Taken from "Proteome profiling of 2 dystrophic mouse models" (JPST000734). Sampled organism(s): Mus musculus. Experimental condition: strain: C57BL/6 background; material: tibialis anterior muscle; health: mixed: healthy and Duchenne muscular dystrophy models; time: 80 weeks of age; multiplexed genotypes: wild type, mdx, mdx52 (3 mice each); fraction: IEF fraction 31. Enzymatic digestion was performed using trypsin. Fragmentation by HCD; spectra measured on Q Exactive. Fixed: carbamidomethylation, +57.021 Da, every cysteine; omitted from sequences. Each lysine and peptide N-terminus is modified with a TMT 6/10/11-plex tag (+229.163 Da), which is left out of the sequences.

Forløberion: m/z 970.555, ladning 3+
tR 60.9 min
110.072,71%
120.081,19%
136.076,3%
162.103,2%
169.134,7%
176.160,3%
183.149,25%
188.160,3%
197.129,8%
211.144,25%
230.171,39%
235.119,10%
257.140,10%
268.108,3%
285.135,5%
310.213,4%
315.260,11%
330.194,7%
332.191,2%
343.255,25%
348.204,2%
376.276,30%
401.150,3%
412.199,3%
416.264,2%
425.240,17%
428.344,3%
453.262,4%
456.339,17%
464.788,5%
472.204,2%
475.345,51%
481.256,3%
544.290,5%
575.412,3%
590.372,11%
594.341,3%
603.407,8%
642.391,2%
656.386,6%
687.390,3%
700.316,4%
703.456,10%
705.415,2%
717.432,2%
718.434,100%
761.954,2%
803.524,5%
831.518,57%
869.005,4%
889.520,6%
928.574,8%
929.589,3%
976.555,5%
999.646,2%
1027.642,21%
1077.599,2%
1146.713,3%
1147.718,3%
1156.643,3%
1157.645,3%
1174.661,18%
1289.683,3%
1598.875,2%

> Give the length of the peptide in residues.
It has 22 residues.

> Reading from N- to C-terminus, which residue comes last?
That is lysine (K).

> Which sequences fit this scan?
LLFDIPVFHPLVDPTSGELDVK (0.99)

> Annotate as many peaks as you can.
376.276 y1 +K, 475.345 y2 +V, 590.372 y3 +D, 703.456 y4 +L, 889.520 y6 +GE, 976.555 y7 +S, 1077.599 y8 +T, 1174.661 y9 +P, 1289.683 y10 +D, 1598.875 y13 +PLV, 343.255 b1 +L, 456.339 b2 +L, 603.407 b3 +F, 718.434 b4 +D, 831.518 b5 +I, 928.574 b6 +P, 1027.642 b7 +V, 656.386 b9^2 +FH, 1156.643 y9-18, 315.260 a1, 428.344 a2, 575.412 a3, 803.524 a5, 999.646 a7, 169.134 internal PV-28, 183.149 internal IP-28, 197.129 internal PV, 211.144 internal IP, 235.119 internal HP, 257.140 internal FH-28, 285.135 internal FH, 310.213 internal IPV, 348.204 internal HPL, 425.240 internal DIPV, 472.204 internal PTSGE, 481.256 internal PVFH, 110.072 Imm-H, 120.081 Imm-F, 230.171 whole tag, 1157.645 y9-18 13C

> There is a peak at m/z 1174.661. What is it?
Assignment for m/z 1174.661: y9, i.e. the last 9 residues (PTSGELDVK), charge 1+.

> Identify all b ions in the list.
b1, b2, b3, b4, b5, b6, b7 and b9.

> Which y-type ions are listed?
y1, y2, y3, y4, y6, y7, y8, y9, y10 and y13.